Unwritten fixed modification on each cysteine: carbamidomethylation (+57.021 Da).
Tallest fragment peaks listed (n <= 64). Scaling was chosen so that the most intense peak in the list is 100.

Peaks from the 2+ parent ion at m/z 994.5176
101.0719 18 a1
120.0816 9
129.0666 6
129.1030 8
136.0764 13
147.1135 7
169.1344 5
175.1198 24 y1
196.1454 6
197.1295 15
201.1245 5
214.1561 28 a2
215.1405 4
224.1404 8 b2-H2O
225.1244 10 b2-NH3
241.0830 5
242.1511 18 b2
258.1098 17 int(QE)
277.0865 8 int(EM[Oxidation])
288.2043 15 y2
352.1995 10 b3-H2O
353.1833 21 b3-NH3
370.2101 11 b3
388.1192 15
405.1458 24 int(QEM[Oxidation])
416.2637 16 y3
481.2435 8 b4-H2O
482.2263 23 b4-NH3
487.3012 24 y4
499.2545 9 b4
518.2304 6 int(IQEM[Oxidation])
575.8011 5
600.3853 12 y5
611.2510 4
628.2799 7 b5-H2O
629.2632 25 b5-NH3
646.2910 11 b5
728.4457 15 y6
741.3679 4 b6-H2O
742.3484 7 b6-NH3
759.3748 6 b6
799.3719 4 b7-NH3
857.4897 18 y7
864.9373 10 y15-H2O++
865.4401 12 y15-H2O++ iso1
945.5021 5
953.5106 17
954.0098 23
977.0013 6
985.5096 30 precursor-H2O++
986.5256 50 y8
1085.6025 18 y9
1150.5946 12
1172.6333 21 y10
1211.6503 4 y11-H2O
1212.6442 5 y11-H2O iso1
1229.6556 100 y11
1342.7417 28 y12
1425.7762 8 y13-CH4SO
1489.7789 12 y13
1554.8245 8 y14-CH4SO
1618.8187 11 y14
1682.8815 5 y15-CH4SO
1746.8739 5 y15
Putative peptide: QIQEM[Oxidation]IGSVEEQLAQLR 99%
Formula: C83H142N24O30S; Precursor error: +8.1 ppm; Explained intensity: 81%; Source protein: Keratin, type I cytoskeletal 14 (KRT14, P02533); Location: 372-388; Organism: Homo sapiens; Observed mass: 1987.021 Da; Stretches of unproven order: Q1-I2

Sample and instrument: Species: Homo sapiens. Experimental condition: material: saliva; clinical group: healthy; fraction: 5. MS2 fragmentation method: HCD.